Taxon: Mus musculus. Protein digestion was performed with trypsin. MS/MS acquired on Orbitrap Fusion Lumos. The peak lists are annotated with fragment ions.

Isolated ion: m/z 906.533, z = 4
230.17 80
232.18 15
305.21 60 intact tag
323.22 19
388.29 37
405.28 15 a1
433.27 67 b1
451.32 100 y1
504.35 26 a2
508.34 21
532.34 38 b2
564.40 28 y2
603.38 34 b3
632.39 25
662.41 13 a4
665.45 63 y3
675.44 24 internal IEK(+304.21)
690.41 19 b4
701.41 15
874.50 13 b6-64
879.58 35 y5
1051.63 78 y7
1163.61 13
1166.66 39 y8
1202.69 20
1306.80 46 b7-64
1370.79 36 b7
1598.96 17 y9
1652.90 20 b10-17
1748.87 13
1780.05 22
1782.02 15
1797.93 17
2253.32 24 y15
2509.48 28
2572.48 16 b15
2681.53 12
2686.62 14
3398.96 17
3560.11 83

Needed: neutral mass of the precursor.
That works out to 3622.103 Da: (m/z − 1.00728) × 4.

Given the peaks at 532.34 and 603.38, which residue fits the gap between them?
Gap 71.04: alanine (A), residue mass 71.04.

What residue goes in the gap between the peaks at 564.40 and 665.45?
The match is threonine (T): gap 101.05, residue mass 101.05.

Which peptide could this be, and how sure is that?
- (+304.21)-QVASM(+15.99)TK(+304.21)PTTIIEK(+304.21)N(+0.98)GDTITIK(+304.21) - 98%

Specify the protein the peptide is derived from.
Fatty acid-binding protein, heart (Fabp3, P11404), residues 32 to 53.

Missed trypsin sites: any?
1 left uncut: after K14.

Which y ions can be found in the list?
y1, y2, y3, y5, y7, y8, y9 and y15.

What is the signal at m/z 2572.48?
m/z 2572.48 is b15: the first 15 residues (QVASMTKPTTIIEKN), charge 1+.